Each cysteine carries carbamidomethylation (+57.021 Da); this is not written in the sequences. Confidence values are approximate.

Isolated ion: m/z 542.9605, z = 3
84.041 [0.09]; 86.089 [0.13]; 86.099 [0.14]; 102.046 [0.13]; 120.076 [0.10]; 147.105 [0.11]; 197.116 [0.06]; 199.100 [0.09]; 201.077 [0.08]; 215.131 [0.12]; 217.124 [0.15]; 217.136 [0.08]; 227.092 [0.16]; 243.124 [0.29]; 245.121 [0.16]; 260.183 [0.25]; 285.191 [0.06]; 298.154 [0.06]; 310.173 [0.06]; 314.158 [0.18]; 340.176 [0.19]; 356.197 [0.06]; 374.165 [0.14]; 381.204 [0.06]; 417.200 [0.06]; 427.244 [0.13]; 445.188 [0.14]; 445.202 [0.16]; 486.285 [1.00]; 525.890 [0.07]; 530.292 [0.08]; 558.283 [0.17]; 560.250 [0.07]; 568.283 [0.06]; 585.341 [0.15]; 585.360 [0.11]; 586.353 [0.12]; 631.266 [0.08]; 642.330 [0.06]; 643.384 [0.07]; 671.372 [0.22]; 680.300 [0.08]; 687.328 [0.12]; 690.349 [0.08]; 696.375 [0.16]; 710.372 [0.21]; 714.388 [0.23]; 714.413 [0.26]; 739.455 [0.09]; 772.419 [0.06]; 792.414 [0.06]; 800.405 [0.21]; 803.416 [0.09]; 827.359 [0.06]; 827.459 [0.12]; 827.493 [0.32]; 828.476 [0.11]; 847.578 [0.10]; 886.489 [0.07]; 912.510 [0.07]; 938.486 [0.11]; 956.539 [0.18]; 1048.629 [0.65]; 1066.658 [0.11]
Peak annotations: 217.136 -> a2, 486.285 -> y4, 585.360 -> y5, 643.384 -> a6, 671.372 -> b6, 714.413 -> y6, 827.493 -> y7, 956.539 -> y8
Proposed peptide: MLEALLELEVPEIK [good, 90%]
Explained intensity: 24%
Backbone bonds with an ion: 5 of 13
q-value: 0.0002
Organism: Helicobacter pylori

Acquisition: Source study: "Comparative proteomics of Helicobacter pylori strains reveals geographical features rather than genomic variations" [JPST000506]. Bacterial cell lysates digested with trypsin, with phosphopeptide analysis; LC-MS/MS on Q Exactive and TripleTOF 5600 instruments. The sample: organism: Helicobacter pylori. Digestion was done with trypsin.